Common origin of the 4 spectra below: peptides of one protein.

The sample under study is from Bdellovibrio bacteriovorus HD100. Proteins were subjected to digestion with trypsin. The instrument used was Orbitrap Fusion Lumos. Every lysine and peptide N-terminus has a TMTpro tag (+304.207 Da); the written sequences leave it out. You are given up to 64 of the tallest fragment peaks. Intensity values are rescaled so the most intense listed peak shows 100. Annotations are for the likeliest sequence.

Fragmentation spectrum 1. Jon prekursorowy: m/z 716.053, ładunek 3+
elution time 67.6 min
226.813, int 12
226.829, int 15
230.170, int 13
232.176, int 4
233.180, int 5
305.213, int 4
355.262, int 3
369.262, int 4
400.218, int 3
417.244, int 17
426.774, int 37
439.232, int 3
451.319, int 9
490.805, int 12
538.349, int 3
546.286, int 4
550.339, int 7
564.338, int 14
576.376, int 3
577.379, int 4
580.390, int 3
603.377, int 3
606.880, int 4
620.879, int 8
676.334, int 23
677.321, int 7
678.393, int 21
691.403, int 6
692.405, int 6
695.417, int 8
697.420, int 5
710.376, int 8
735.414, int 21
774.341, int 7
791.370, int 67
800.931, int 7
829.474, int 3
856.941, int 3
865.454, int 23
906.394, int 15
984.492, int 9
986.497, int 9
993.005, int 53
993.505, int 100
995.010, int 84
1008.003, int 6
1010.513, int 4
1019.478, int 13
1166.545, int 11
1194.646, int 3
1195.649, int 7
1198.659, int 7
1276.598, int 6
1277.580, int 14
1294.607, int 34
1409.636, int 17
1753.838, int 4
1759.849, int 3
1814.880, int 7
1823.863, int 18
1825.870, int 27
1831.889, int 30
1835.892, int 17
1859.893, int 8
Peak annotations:
m/z 305.213: whole tag
m/z 369.262: b(1)^2+
m/z 400.218: y(3)-NH3
m/z 417.244: y(3)
m/z 426.774: b(2)^2+
m/z 490.805: b(3)^2+
m/z 546.286: y(4)
m/z 564.338: b(4)^2+
m/z 620.879: b(5)^2+
m/z 677.321: y(5)
m/z 678.393: b(6)^2+
m/z 710.376: precursor-NH3^3+
m/z 735.414: b(7)^2+
m/z 774.341: y(6)-NH3
m/z 791.370: y(6)
m/z 800.931: b(8)^2+
m/z 856.941: b(9)-NH3^2+
m/z 865.454: b(9)^2+
m/z 906.394: y(7)
m/z 1019.478: y(8)
m/z 1166.545: y(9)
m/z 1276.598: y(10)-H2O
m/z 1277.580: y(10)-NH3
m/z 1294.607: y(10)
m/z 1409.636: y(11)
Possible peptides:
#1 KDQFLDNMELER	very high

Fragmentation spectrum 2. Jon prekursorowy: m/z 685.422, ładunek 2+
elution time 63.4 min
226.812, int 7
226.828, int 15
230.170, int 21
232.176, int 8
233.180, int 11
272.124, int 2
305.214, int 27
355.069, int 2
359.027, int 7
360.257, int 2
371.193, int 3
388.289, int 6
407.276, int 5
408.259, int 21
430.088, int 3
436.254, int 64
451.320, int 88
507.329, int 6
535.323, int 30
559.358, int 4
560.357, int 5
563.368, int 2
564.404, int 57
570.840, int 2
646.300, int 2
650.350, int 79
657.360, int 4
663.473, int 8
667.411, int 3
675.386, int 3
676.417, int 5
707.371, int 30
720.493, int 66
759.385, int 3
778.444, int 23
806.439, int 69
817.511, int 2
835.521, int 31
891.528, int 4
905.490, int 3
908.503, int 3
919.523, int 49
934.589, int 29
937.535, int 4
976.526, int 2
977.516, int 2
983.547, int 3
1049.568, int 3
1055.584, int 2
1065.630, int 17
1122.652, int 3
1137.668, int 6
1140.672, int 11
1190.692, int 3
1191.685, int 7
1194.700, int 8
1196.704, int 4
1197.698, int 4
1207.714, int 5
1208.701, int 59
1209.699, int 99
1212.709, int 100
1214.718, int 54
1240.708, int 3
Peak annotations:
m/z 272.124: internal VDG
m/z 305.214: whole tag
m/z 371.193: internal VDGV
m/z 408.259: a(1)
m/z 436.254: b(1)
m/z 451.320: y(1)
m/z 507.329: a(2)
m/z 535.323: b(2)
m/z 564.404: y(2)
m/z 650.350: b(3)
m/z 663.473: y(3)
m/z 676.417: precursor-H2O^2+
m/z 707.371: b(4)
m/z 720.493: y(4)
m/z 778.444: a(5)
m/z 806.439: b(5)
m/z 817.511: y(5)-H2O
m/z 835.521: y(5)
m/z 891.528: a(6)
m/z 919.523: b(6)
m/z 934.589: y(6)
Possible peptides:
#1 MVDGVIK	very high

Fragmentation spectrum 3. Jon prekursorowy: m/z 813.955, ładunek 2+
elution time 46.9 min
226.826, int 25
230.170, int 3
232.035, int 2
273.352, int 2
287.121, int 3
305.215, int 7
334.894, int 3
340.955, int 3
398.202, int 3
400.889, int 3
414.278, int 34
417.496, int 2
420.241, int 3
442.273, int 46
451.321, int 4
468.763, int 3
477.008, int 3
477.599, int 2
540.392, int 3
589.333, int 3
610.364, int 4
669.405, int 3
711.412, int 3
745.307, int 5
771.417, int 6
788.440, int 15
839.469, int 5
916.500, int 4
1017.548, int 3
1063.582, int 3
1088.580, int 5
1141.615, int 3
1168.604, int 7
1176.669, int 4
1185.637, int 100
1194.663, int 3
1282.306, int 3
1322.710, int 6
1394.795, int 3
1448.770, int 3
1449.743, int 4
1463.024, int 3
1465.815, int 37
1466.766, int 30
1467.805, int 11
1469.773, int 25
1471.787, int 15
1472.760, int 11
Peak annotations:
m/z 305.215: whole tag
m/z 398.202: internal PATQ
m/z 414.278: a(1)
m/z 442.273: b(1)
m/z 468.763: b(6)^2+
m/z 589.333: b(9)^2+
m/z 610.364: b(3)
m/z 711.412: b(4)
m/z 771.417: y(7)-NH3
m/z 788.440: y(7)
m/z 839.469: b(5)
m/z 916.500: y(8)
m/z 1017.548: y(9)
m/z 1088.580: y(10)
m/z 1168.604: y(11)-NH3
m/z 1185.637: y(11)
Possible peptides:
#1 HPATQPLAGFQR	very high

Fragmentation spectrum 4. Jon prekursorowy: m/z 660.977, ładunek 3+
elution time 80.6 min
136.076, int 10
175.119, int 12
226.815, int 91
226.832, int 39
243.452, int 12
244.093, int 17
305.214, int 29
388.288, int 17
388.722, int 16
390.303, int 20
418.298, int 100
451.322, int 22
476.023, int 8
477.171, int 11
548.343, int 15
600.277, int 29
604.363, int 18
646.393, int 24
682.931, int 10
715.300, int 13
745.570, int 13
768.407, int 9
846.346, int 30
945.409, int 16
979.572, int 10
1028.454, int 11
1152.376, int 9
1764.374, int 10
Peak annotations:
m/z 136.076: imm. Y
m/z 175.119: y(1)
m/z 244.093: internal NE
m/z 305.214: whole tag
m/z 390.303: a(1)
m/z 418.298: b(1)
m/z 600.277: y(4)
m/z 646.393: b(3)
m/z 715.300: y(5)
m/z 846.346: y(6)
m/z 945.409: y(7)
m/z 1028.454: y(8)-CH4SO
Possible peptides:
#1 LPMNEM(ox)VMDFYDR	high
#2 LPM(ox)NEMVMDFYDR	very low

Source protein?
Elongation factor 4 (lepA, P60930).

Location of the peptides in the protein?
KDQFLDNMELER (39-50), MVDGVIK (214-220), HPATQPLAGFQR (281-292), LPMNEMVMDFYDR (448-460).

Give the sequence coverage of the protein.
7% (44 of 599 residues).